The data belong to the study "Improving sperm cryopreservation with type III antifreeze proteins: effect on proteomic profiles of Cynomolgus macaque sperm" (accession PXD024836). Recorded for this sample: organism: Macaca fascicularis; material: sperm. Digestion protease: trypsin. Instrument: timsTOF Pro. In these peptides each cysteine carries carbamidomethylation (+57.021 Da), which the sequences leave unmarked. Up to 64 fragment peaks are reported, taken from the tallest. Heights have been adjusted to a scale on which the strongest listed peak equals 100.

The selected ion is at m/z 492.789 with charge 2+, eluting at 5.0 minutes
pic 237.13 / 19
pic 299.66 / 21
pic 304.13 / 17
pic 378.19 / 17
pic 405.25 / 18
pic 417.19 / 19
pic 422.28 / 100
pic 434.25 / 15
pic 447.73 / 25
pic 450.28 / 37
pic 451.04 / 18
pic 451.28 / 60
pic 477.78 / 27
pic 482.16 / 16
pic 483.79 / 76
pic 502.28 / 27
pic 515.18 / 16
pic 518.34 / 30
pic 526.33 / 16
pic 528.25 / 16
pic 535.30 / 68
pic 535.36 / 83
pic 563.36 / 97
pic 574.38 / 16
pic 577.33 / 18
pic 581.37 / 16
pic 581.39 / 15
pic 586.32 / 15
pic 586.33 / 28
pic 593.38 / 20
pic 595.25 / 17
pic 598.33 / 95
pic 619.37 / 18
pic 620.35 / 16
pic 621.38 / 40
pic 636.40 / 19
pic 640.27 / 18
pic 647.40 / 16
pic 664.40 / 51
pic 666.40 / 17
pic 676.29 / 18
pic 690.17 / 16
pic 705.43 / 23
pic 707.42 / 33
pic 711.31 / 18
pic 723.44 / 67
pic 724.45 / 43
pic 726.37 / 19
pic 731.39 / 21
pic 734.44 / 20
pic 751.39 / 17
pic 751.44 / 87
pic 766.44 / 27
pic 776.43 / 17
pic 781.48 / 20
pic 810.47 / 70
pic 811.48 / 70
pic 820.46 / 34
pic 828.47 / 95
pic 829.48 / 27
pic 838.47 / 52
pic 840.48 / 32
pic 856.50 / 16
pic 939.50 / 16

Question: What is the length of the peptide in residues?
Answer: It contains 9 residues.

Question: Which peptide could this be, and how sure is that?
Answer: RPPVLTSSK, probability 98%

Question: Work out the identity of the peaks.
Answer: 237.13 -> b2-NH3, 422.28 -> a4, 450.28 -> b4, 483.79 -> p-H2O^2, 535.30 -> y5, 535.36 -> a5, 563.36 -> b5, 664.40 -> b6, 723.44 -> a7, 751.44 -> b7, 810.47 -> a8, 811.48 -> a8+i, 820.46 -> b8-H2O, 828.47 -> y8, 838.47 -> b8

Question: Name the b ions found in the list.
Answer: b4, b5, b6, b7 and b8.

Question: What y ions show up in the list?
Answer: y5 and y8.